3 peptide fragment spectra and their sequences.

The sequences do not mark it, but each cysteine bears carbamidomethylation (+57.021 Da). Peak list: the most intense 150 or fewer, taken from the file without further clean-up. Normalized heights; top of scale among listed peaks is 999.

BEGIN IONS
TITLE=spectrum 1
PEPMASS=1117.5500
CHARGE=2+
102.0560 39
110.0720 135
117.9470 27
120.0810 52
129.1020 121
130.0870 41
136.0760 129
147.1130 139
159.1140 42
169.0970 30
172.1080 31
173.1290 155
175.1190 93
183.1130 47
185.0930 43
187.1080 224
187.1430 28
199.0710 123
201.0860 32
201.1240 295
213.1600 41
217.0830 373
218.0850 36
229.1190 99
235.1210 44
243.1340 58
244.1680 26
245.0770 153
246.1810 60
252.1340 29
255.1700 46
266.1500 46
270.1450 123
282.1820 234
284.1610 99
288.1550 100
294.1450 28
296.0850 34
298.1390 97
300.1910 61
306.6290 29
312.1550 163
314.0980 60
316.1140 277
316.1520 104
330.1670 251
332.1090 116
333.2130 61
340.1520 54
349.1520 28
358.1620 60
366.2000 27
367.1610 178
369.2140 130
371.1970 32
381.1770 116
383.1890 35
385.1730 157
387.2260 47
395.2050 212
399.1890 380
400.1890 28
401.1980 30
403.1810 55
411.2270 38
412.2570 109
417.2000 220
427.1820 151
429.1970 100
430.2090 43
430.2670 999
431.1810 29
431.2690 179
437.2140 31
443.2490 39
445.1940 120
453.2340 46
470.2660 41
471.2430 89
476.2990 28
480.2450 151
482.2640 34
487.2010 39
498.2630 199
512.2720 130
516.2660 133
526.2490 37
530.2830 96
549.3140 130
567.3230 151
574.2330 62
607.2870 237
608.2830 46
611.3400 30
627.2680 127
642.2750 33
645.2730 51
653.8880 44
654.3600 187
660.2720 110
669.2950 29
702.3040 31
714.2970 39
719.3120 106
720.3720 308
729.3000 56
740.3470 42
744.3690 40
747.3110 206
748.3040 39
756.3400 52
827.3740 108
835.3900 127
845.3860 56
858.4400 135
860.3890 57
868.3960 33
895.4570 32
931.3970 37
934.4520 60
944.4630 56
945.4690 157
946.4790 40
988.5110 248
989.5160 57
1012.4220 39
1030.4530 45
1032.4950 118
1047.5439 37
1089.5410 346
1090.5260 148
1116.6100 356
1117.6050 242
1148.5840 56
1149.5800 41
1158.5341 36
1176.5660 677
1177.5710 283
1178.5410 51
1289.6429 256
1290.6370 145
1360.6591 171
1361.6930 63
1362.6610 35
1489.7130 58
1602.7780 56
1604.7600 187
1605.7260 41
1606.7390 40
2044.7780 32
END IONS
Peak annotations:
147.1130	y1 +K
246.1810	y2 +V
333.2130	y3 +S
430.2670	y4 +P
567.3230	y5 +H
654.3600	y6 +S
858.4400	y8 +GF
945.4690	y9 +S
1032.4950	y10 +S
1089.5410	y11 +G
1176.5660	y12 +S
1289.6429	y13 +I
1360.6591	y14 +A
1489.7130	y15 +E
1604.7600	y16 +D
187.1080	b2 +VS
300.1910	b3 +L
387.2260	b4 +S
516.2660	b5 +E
744.3690	b7 +ID
944.4630	b9 +EA
129.1020	y1-H2O
130.0870	y1-NH3
412.2570	y4-H2O
549.3140	y5-H2O
1158.5341	y12-H2O
169.0970	b2-H2O
282.1820	b3-H2O
369.2140	b4-H2O
498.2630	b5-H2O
611.3400	b6-H2O
159.1140	a2
266.1500	int. PSV-H2O
270.1450	int. SLS-H2O
284.1610	int. PSV
288.1550	int. SLS
312.1550	int. LSE-H2O
316.1140	int. DEA
330.1670	int. LSE
340.1520	int. EID-H2O
358.1620	int. EID
417.2000	int. SLSE
429.1970	int. IDEA
443.2490	int. LSEI
445.1940	int. SEID
487.2010	int. EIDE
102.0560	imm(E)
110.0720	imm(H)
120.0810	imm(F)
431.2690	y4 isotope
946.4790	y9 isotope
1177.5710	y12 isotope
1290.6370	y13 isotope
Potential peptides:
#1 VSLSEIDEAISGSSGFSHPSVK isolated at M+1: 0.99
PTMs: none | Formula: C96H153N25O36 | Organism: Neurospora crassa | Order not shown by the fragments: V1-S2, G15-F16

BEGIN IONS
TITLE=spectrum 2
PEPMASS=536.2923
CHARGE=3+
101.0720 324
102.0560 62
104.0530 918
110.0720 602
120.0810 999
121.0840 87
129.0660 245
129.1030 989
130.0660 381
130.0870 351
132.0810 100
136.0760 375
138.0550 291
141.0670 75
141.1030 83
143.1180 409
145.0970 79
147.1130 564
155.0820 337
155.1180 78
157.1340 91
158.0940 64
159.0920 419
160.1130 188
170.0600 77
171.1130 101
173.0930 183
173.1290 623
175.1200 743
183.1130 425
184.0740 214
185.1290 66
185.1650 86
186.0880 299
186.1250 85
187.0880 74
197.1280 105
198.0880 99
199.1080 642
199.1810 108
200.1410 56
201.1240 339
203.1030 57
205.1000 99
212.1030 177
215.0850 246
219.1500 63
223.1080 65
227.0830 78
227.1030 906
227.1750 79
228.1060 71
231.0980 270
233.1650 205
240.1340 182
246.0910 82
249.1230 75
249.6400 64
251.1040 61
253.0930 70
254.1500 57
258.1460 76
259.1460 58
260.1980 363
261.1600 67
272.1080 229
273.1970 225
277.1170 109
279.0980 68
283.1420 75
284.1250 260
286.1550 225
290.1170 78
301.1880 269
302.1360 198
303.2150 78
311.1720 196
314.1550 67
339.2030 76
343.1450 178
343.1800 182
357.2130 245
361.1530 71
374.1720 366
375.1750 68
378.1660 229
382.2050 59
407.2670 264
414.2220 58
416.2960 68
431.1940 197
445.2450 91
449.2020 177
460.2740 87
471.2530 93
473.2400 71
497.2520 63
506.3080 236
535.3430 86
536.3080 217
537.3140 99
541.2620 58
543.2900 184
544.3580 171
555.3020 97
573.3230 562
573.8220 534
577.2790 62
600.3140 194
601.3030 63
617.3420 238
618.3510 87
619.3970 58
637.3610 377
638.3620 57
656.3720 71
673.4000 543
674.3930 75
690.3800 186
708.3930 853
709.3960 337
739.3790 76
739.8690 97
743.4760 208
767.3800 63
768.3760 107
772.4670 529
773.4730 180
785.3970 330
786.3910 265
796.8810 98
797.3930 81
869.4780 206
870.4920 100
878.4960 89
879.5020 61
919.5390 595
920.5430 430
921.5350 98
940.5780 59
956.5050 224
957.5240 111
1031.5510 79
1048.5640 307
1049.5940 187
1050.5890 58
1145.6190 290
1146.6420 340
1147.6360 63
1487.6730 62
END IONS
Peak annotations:
147.1130	y1 +K
260.1980	y2 +L
407.2670	y3 +F
637.3610	y5 +TE
708.3930	y6 +A
878.4960	y8 +GI
739.3790	y13++
258.1460	b2 +KE
357.2130	b3 +V
543.2900	b4 +W
600.3140	b5 +G
785.3970	b7 +QG
129.1030	y1-H2O
130.0870	y1-NH3
690.3800	y6-H2O
240.1340	b2-H2O
339.2030	b3-H2O
767.3800	b7-H2O
768.3760	b7-NH3
284.1250	int. ATE-H2O
302.1360	int. ATE
378.1660	int. TEF
449.2020	int. ATEF
101.0720	imm(Q)
102.0560	imm(E)
120.0810	imm(F)
159.0920	imm(W)
121.0840	imm(F) isotope
638.3620	y5 isotope
709.3960	y6 isotope
879.5020	y8 isotope
Potential peptides:
#1 KEVWGQGIATEFLK isolated at M+1: 0.99
PTMs: none | Formula: C75H116N18O21 | Organism: Neurospora crassa | Order not shown by the fragments: T10-E11

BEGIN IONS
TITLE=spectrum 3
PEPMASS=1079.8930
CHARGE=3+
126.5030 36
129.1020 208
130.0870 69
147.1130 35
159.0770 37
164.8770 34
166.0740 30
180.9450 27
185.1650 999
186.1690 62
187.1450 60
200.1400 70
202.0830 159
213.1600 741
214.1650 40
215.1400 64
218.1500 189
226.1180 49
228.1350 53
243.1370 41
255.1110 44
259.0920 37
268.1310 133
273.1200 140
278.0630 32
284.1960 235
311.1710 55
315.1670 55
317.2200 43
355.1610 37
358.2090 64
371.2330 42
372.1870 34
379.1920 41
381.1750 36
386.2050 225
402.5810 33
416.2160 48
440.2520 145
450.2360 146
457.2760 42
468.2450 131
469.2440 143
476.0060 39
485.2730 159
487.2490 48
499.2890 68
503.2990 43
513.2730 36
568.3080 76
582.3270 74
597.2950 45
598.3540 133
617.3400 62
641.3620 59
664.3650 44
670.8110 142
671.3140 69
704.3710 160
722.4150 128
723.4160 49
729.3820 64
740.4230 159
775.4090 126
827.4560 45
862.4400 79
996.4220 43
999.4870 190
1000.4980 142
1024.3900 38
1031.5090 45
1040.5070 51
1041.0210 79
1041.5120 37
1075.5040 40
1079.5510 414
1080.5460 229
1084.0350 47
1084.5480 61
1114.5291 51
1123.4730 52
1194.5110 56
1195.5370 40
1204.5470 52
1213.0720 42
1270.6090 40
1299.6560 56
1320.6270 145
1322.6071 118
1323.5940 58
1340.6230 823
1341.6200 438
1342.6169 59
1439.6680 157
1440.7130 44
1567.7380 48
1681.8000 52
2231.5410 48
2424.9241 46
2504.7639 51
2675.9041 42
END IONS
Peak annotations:
147.1130	y1 +K
218.1500	y2 +A
317.2200	y3 +V
503.2990	y4 +W
617.3400	y6 +GG
704.3710	y7 +S
775.4090	y8 +A
862.4400	y9 +S
999.4870	y10 +H
1114.5291	y11 +D
1340.6230	y13 +PE
670.8110	y13++
1439.6680	y14 +V
1681.8000	y16 +NK
1040.5070	y20++
1084.0350	y21++ +S
1213.0720	y23++ +EE
213.1600	b2 +VI
284.1960	b3 +A
371.2330	b4 +S
485.2730	b5 +N
598.3540	b6 +L
129.1020	y1-H2O
130.0870	y1-NH3
200.1400	y2-H2O
1322.6071	y13-H2O
1323.5940	y13-NH3
1031.5090	y20-H2O++
1204.5470	y23-NH3++
468.2450	b5-NH3
185.1650	a2
457.2760	a5
1079.5510	prec+++
159.0770	int. AS
187.1450	int. LT-CO
202.0830	int. SN
215.1400	int. LT
228.1350	int. NL
259.0920	int. EE
273.1200	int. ASN
315.1670	int. SNL
386.2050	int. IASN
416.2160	int. SNLT
641.3620	int. PSTINK
186.1690	a2 isotope
214.1650	b2 isotope
671.3140	y13++ isotope
1000.4980	y10 isotope
1341.6200	y13 isotope
1342.6169	y13 2nd isotope
Potential peptides:
#1 VIASNLTLEESPSTINKVPEDHSASGGWVAK isolated at M+1: 0.98
PTMs: none | Formula: C141H226N38O49 | Organism: Neurospora crassa | Order not shown by the fragments: V1-I2, T7-L8, P12-I15, N16-K17, P19-E20

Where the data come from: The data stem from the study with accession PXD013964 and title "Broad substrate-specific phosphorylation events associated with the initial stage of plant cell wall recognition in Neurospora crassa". Species sampled: Neurospora crassa. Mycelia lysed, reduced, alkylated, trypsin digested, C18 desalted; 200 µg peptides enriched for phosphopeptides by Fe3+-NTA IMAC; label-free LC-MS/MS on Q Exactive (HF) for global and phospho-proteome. Enzyme: trypsin.